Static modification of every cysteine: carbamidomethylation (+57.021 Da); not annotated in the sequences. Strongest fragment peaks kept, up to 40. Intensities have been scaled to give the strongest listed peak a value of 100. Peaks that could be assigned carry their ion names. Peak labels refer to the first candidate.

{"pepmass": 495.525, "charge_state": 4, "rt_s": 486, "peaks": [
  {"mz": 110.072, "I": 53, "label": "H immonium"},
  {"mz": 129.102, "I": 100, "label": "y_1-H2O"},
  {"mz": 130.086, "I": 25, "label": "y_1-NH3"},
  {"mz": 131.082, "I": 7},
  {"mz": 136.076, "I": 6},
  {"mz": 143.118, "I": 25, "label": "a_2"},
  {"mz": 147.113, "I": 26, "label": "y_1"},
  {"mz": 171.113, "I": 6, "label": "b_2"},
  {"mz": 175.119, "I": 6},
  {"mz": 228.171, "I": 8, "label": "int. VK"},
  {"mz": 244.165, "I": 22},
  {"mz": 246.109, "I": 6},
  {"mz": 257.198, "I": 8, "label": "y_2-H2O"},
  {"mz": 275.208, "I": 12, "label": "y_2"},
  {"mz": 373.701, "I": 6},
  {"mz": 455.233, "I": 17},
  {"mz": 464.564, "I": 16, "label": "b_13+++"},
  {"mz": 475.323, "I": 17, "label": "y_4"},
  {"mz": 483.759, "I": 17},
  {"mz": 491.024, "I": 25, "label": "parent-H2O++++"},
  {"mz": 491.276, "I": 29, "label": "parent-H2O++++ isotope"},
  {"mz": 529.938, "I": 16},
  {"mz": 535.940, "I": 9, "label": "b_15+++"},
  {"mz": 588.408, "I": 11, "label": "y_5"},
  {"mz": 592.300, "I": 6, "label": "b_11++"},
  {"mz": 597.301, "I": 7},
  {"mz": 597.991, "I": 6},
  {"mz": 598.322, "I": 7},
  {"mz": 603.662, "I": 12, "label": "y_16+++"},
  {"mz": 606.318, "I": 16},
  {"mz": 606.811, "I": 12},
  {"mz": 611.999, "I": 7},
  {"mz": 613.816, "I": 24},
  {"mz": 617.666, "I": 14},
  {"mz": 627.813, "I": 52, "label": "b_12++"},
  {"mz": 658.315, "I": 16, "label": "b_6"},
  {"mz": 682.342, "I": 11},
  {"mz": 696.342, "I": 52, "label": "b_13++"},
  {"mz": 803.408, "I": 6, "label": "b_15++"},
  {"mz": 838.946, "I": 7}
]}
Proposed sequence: AVSREDSQRPGAHLTVKK
Match confidence: firm, 99%
Runners-up: -
PTMs: none | Monoisotopic mass: 1978.0708 Da | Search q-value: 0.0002

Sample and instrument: The sample was taken from Homo sapiens. Recorded for this sample: strain: LN308 glioblastoma cell line; material: conditioned medium (secretome); medium: serum-free DMEM; extract: ethanol-precipitated proteins, tryptic digest. Protease: trypsin. Fragment spectra were generated by HCD and measured on Q Exactive.